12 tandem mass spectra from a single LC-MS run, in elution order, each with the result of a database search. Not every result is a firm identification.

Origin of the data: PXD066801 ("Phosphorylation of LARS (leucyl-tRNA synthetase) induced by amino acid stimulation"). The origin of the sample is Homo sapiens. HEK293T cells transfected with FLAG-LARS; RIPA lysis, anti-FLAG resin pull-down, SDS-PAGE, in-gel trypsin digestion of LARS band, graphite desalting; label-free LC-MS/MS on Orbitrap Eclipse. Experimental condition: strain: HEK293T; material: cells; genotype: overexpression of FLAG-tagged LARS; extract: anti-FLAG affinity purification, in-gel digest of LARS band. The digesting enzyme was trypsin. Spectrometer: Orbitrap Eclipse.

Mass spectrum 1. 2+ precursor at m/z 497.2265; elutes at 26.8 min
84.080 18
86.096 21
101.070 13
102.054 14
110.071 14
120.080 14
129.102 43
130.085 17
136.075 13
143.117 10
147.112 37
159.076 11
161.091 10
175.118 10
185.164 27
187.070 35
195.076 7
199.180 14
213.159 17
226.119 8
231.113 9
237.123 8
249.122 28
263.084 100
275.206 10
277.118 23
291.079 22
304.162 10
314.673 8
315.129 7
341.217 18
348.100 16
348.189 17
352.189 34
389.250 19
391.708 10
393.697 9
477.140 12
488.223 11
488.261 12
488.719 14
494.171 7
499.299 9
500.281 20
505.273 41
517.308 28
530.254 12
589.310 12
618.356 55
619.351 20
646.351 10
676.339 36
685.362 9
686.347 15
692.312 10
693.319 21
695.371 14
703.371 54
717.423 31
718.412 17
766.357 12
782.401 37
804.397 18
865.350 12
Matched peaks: {"147.11": "y1", "275.21": "y2", "389.25": "y3", "517.31": "y4", "646.35": "y5", "703.37": "y6", "352.19": "y6++", "291.08": "b2", "348.10": "b3", "477.14": "b4", "129.10": "y1-H2O", "130.09": "y1-NH3", "499.30": "y4-H2O", "500.28": "y4-NH3", "314.67": "y5-H2O++", "685.36": "y6-H2O", "686.35": "y6-NH3", "263.08": "a2", "488.22": "parent-H2O++", "315.13": "internal GEQ", "84.08": "imm(K-NH3)", "101.07": "imm(Q)", "102.05": "imm(E)", "120.08": "imm(F)"}
Ranking:
  C(pyrocam)FGEQNKK, favoured, 75%

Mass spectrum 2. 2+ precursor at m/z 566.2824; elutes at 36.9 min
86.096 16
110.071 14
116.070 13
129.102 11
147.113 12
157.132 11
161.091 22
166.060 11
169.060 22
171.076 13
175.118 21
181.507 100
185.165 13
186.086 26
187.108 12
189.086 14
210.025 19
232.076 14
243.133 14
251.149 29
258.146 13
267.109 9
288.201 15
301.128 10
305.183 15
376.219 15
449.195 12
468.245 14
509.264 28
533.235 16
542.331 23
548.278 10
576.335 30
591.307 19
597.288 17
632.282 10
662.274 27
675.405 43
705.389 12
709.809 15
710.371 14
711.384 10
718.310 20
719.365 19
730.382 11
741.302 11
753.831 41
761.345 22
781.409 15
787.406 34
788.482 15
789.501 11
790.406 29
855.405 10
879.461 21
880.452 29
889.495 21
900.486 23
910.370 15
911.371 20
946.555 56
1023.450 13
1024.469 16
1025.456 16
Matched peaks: {"175.12": "y1", "288.20": "y2", "730.38": "y7", "787.41": "y8", "900.49": "y9", "232.08": "b2", "86.10": "imm(L/I)"}
Ranking:
  AC(cam)LGNDAAAIR, favoured, 75%

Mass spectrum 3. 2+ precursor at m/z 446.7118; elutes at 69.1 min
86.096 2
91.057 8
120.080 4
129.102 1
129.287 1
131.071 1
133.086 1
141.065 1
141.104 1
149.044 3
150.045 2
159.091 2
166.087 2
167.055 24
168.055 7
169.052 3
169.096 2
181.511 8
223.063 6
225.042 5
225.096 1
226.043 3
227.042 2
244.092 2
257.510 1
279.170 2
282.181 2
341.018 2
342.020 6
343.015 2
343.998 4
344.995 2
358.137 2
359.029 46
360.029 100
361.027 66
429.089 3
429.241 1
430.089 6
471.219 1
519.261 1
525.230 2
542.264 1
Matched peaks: {"166.09": "y1", "244.09": "b2", "358.14": "b3", "471.22": "b4", "542.26": "b5", "525.23": "b5-NH3", "86.10": "imm(L/I)", "120.08": "imm(F)"}
Ranking:
  NENLAANF, favoured, 70%

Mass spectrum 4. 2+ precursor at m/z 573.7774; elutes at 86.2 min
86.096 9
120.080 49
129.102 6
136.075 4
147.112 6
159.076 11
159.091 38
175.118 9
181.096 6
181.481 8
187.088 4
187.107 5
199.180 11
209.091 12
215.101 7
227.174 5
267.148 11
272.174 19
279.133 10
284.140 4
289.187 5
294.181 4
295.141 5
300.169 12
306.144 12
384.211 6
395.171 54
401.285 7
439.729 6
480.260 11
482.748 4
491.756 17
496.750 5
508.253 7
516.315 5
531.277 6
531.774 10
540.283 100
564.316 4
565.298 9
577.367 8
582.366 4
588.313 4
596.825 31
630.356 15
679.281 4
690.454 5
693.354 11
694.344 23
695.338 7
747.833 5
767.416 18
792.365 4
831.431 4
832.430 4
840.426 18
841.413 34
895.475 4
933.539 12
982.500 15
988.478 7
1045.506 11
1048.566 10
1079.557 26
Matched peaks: {"147.11": "y1", "289.19": "y3", "565.30": "y5", "694.34": "y6", "841.41": "y7", "988.48": "y8", "1045.51": "y9", "159.08": "b2", "306.14": "b3", "129.10": "y1-H2O", "120.08": "imm(F)"}
Ranking:
  TGFFEFQ(deam)AAK, probable, 95%

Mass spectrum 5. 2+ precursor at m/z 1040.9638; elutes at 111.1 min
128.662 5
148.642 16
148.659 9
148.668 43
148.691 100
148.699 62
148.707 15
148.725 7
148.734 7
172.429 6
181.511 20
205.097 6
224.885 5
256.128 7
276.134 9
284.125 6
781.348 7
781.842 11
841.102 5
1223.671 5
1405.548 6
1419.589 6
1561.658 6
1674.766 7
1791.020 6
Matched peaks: {"205.10": "y1", "276.13": "y2", "256.13": "b3", "1561.66": "b14", "781.35": "b14++", "1674.77": "b15"}
Ranking:
  SPAAEC(cam)LSEKETEELMAW, probable, 85%

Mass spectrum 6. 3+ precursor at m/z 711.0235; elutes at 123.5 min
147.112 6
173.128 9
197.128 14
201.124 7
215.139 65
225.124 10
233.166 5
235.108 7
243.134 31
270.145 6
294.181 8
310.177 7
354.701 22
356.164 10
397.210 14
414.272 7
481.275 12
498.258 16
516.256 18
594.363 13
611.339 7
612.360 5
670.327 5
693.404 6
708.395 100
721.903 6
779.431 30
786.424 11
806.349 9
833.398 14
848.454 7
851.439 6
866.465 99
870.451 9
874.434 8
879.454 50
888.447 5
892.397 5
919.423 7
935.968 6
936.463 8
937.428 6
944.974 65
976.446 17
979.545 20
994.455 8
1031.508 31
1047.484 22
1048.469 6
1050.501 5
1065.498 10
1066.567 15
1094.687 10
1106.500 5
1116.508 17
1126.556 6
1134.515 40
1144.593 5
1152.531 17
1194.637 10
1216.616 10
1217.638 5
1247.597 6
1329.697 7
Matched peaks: no assignments
Ranking: unassigned

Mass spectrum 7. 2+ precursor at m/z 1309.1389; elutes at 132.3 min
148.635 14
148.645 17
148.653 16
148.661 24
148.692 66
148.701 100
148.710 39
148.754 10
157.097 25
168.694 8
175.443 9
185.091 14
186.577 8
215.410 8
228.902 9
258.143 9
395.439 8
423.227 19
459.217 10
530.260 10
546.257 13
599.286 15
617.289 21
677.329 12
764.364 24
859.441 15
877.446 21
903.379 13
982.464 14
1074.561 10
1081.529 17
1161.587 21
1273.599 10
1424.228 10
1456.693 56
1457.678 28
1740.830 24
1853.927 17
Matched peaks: {"423.23": "y3", "982.46": "y8", "1081.53": "y9", "1456.69": "y12", "1740.83": "y15", "1853.93": "y16", "185.09": "b2", "546.26": "b5", "617.29": "b6", "764.36": "b7", "877.45": "b8", "1161.59": "b11", "599.29": "b6-H2O", "859.44": "b8-H2O", "157.10": "a2", "258.14": "internal KE", "530.26": "internal PPYTA", "677.33": "internal PPYTAF"}
Ranking:
  SPPYTAFLGNLPYDVTEESIKEF, probable, 90%

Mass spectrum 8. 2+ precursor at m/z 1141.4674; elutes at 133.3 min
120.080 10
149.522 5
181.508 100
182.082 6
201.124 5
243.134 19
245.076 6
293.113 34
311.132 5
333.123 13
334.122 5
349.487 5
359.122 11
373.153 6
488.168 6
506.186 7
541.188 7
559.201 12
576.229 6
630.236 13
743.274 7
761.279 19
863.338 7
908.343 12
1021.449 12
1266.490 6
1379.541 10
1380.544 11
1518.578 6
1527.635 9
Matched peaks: {"182.08": "y1", "559.20": "b6", "630.24": "b7", "761.28": "b8", "908.34": "b9", "1021.45": "b10", "1379.54": "b13", "293.11": "y2-H2O", "541.19": "b6-H2O", "743.27": "b8-H2O", "333.12": "internal C(cam)TA", "359.12": "internal DEN", "506.19": "internal DENF", "120.08": "imm(F)", "1380.54": "b13 M+1"}
Ranking:
  AAGDDEAMFIDENFC(cam)TALEY, probable, 90%

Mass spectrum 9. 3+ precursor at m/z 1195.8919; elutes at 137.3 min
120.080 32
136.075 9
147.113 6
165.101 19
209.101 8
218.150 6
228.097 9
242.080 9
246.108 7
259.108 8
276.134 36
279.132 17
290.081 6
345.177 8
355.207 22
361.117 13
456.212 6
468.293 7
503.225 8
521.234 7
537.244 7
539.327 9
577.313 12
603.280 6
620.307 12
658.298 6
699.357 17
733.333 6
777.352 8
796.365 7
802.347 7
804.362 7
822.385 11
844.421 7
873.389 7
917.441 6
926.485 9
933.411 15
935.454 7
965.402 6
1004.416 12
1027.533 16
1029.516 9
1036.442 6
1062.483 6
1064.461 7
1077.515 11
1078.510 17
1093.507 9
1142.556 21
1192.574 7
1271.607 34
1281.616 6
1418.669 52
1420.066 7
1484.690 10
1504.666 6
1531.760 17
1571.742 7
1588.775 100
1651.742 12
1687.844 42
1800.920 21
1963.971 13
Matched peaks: no assignments
Ranking: not identified

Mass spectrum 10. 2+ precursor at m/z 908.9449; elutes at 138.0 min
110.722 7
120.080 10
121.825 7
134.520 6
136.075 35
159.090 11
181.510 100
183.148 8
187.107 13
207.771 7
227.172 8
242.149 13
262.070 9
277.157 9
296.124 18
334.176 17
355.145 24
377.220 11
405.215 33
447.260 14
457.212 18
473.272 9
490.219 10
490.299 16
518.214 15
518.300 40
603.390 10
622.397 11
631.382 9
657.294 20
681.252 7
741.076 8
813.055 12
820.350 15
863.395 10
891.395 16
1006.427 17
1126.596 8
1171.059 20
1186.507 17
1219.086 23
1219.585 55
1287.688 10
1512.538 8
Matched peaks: {"296.12": "y2", "1186.51": "y10", "242.15": "b3", "405.22": "b4", "518.30": "b5", "631.38": "b6", "1287.69": "b12", "377.22": "a4", "603.39": "a6", "334.18": "internal IGY", "447.26": "internal IGYL", "457.21": "internal PLMD", "657.29": "internal PLMDAE", "136.08": "imm(Y)"}
Ranking:
  AIGYLIPLMDAEYANY, probable, 90%

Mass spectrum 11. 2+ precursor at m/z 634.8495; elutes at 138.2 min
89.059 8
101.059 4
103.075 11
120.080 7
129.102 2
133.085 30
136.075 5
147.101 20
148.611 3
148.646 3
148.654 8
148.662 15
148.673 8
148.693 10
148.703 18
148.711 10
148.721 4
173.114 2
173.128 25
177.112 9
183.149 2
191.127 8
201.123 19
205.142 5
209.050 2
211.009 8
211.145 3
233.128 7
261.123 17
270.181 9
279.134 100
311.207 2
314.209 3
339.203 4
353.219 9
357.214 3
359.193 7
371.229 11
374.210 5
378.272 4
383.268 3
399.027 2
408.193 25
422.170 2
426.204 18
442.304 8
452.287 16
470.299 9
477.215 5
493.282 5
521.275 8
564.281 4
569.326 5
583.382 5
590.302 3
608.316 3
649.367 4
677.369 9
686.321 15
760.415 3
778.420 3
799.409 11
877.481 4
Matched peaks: {"279.13": "y2", "426.20": "y3", "686.32": "y5", "799.41": "y6", "201.12": "b2", "314.21": "b3", "371.23": "b4", "470.30": "b5", "583.38": "b6", "261.12": "y2-H2O", "408.19": "y3-H2O", "353.22": "b4-H2O", "452.29": "b5-H2O", "173.13": "a2", "442.30": "a5", "183.15": "internal IP-CO", "211.15": "internal IP", "270.18": "internal IGV", "374.21": "internal IPY", "383.27": "internal IIGV", "521.28": "internal IPYF", "120.08": "imm(F)", "136.08": "imm(Y)"}
Ranking:
  SIIGVIPYFPY, secure, 99%

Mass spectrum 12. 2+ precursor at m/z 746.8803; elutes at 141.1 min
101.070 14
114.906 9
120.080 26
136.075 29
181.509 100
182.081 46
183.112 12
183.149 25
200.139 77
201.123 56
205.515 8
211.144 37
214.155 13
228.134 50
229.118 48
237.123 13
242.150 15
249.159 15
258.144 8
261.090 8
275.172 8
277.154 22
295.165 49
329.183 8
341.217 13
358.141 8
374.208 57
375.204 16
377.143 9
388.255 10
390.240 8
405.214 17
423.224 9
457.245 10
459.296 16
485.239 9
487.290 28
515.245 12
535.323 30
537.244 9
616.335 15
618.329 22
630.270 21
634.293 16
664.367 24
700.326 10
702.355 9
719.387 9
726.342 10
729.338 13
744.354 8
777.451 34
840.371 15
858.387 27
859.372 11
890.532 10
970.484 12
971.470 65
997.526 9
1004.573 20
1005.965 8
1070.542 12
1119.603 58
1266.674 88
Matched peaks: {"182.08": "y1", "295.17": "y2", "423.22": "y3", "229.12": "b2", "744.35": "b7", "858.39": "b8", "971.47": "b9", "1070.54": "b10", "277.15": "y2-H2O", "405.21": "y3-H2O", "726.34": "b7-H2O", "840.37": "b8-H2O", "201.12": "a2", "329.18": "internal TNL", "341.22": "internal LVQ", "101.07": "imm(Q)", "136.08": "imm(Y)"}
Ranking:
  DLIDDATNLVQLY, secure, 99%